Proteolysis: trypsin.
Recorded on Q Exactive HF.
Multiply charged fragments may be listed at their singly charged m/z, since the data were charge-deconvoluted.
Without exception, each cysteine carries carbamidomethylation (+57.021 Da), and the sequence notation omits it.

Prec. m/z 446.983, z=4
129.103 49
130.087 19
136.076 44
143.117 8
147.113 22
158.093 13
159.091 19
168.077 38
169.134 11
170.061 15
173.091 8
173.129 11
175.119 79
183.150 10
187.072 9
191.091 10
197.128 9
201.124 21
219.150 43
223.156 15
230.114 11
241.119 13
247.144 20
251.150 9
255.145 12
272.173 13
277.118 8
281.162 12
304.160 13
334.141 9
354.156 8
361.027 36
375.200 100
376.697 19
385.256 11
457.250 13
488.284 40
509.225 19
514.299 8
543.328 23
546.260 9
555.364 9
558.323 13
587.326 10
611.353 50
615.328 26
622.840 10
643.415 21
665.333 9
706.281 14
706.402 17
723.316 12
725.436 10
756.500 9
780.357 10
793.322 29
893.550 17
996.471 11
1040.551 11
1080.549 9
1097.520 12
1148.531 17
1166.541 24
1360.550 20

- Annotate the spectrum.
  y1-17 158.09, y1 175.12, a2 219.15, b2 247.14, y2 304.16, y3 375.20, y4 488.28, b8 996.47, b9 1097.52, b10-18 1166.54

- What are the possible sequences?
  {"VFVNHFHDTSLIAER": "99%"}

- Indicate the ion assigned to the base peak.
  It is y3 at m/z 375.200: the last 3 residues (AER), charge 1+.

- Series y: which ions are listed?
  y1, y2, y3 and y4.

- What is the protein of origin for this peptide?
  Phosphinothricin N-acetyltransferase (bar, A0ABY3ZBT8), residues 207 to 221.